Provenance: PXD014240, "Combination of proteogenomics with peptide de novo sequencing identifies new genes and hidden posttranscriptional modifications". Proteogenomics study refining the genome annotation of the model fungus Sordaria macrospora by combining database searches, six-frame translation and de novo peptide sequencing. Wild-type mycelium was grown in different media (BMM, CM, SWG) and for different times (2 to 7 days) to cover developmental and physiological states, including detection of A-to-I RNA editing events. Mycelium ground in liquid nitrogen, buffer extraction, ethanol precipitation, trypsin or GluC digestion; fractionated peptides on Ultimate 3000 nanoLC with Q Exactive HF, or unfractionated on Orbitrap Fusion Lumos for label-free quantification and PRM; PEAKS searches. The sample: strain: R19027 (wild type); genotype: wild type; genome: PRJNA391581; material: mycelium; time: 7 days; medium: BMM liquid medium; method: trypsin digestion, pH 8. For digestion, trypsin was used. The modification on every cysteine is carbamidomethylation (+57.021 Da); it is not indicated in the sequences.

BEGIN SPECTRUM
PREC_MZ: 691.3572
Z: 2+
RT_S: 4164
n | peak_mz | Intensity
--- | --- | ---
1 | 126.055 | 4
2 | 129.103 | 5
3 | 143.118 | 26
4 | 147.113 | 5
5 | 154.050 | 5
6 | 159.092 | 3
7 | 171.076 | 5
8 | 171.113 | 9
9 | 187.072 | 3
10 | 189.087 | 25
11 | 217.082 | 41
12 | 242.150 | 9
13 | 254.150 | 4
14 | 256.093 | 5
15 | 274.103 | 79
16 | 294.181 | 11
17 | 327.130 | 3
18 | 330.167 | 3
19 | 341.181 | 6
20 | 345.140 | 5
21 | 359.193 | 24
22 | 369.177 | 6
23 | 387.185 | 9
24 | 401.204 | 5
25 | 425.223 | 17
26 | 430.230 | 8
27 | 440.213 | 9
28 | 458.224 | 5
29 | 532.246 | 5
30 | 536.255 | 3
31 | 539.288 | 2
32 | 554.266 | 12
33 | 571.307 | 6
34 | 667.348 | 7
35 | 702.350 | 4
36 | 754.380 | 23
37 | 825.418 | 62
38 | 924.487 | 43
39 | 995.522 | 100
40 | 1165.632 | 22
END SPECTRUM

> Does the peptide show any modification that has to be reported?
None.

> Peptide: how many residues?
Length: 13 residues.

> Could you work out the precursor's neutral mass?
It is 1380.700 Da, since (m/z − 1.00728) × 2 gives that value.

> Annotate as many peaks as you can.
129.10: y1-H2O
143.12: int(GI-CO)
147.11: y1
171.11: int(GI)
187.07: int(EG)
189.09: a2
217.08: b2
242.15: int(GIA)
256.09: b3-H2O
274.10: b3
294.18: y2
330.17: int(SLE)
359.19: a4
369.18: b4-H2O
387.19: b4
401.20: int(ASLE)
425.22: y3
430.23: a5
440.21: b5-H2O
458.22: b5
536.26: y4-H2O
539.29: b6-H2O
554.27: y4
667.35: y5
754.38: y6
825.42: y7
924.49: y8
995.52: y9
1165.63: y11

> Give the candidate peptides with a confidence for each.
SEGIAVASLEMFK
Confidence in the match: 0.99

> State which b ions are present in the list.
b2, b3, b4 and b5.

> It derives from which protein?
Uncharacterized protein (SMACR_03939, A0A8S9A350), residues 212 to 224.

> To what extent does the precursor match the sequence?
m/z calculated: 691.3552. Resulting error: +2.9 ppm.

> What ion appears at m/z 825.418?
m/z 825.418 is y7: the last 7 residues (ASLEMFK), charge 1+.